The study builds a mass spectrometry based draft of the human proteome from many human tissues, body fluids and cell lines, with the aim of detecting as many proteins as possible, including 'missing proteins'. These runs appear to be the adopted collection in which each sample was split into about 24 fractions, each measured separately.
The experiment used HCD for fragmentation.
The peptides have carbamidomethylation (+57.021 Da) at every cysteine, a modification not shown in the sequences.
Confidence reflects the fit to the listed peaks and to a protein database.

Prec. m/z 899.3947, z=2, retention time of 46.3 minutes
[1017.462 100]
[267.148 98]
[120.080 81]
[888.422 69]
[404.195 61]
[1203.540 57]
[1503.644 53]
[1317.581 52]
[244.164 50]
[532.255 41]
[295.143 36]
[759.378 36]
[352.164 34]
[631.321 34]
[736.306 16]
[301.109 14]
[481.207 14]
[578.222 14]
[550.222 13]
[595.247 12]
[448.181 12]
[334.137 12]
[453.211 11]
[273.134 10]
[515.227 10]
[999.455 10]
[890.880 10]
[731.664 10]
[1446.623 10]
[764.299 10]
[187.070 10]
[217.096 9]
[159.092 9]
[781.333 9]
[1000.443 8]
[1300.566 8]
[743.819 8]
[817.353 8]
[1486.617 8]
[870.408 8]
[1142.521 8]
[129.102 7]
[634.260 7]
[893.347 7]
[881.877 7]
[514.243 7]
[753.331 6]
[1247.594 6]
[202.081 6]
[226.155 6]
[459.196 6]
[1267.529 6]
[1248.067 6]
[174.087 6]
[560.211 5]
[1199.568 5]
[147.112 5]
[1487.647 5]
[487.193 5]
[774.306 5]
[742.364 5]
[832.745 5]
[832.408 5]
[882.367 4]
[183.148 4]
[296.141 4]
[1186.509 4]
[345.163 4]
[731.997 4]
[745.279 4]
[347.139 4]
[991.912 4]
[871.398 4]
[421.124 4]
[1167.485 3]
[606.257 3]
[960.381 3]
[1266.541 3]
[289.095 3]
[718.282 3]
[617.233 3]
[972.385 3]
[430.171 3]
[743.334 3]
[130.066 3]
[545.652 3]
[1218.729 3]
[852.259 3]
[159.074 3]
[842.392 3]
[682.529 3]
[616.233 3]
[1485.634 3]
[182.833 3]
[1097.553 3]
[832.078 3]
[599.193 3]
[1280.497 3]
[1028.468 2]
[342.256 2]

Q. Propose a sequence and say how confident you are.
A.
  FFGENWEEQVQCPK: 99%

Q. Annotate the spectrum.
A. [(147.112, "y1"), (244.164, "y2"), (404.195, "y3"), (532.255, "y4"), (631.321, "y5"), (759.378, "y6"), (888.422, "y7"), (1017.462, "y8"), (1203.540, "y9"), (1317.581, "y10"), (1446.623, "y11"), (1503.644, "y12"), (295.143, "b2"), (352.164, "b3"), (481.207, "b4"), (595.247, "b5"), (781.333, "b6"), (1266.541, "b10"), (129.102, "y1-H2O"), (226.155, "y2-H2O"), (514.243, "y4-H2O"), (515.227, "y4-NH3"), (870.408, "y7-H2O"), (871.398, "y7-NH3"), (999.455, "y8-H2O"), (1000.443, "y8-NH3"), (1186.509, "y9-NH3"), (1300.566, "y10-NH3"), (1485.634, "y12-H2O"), (1486.617, "y12-NH3"), (743.819, "y12-NH3 2+"), (817.353, "y13-NH3 2+"), (578.222, "b5-NH3"), (764.299, "b6-NH3"), (893.347, "b7-NH3"), (267.148, "a2"), (453.211, "a4"), (753.331, "a6"), (890.880, "precursor-NH3 2+"), (159.074, "int. GE-CO"), (187.070, "int. GE"), (289.095, "int. QC"), (334.137, "int. FGE"), (430.171, "int. ENW"), (448.181, "int. FGEN"), (487.193, "int. GENW"), (120.080, "imm(F)"), (159.092, "imm(W)")]

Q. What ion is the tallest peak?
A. m/z 1017.462 represents y8, namely the last 8 residues (EEQVQCPK), charge 1+.

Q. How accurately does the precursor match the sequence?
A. The error is -4.4 ppm, given a calculated m/z of 899.3987.